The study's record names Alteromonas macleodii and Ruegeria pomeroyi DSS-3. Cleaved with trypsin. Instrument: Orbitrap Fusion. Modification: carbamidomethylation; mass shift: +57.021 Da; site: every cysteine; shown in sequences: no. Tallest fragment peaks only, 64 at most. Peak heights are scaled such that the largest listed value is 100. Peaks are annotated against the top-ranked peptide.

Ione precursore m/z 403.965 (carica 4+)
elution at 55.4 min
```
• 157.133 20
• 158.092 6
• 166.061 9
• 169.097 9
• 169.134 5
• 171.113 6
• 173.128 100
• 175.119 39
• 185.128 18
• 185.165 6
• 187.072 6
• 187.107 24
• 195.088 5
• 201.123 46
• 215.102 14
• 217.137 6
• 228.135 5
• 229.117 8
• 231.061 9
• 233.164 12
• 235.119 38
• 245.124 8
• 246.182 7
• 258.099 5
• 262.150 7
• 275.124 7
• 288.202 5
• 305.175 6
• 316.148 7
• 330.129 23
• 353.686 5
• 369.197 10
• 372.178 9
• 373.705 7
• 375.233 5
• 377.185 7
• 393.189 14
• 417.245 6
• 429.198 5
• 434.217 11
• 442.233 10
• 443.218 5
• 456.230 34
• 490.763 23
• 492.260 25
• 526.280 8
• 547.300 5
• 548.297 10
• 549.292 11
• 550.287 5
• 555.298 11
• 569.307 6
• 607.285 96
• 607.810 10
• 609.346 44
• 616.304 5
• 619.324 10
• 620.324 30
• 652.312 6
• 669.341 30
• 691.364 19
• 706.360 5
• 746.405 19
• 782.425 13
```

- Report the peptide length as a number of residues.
  14 amino acid residues.

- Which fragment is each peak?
  - y1, 175.12
- y2, 262.15
- y3, 375.23
- y5, 609.35
- y5(2+), 305.18
- y6, 746.41
- y6(2+), 373.71
- y7(2+), 442.23
- y8(2+), 490.76
- y9(2+), 526.28
- y10(2+), 607.81
- b2, 171.11
- b8(2+), 434.22
- y1-NH3, 158.09
- y2-NH3, 245.12
- int. PHH, 372.18

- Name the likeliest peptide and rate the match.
  VADIYAPHHPHLSR
Chance of being right: 0.99
Looks chimeric with: VDDVINVSGHR [z=3] - b2 215.10, b3 330.13, y3 369.20, b4 429.20, y4 456.23, y5 555.30, y6 669.34, y7 782.43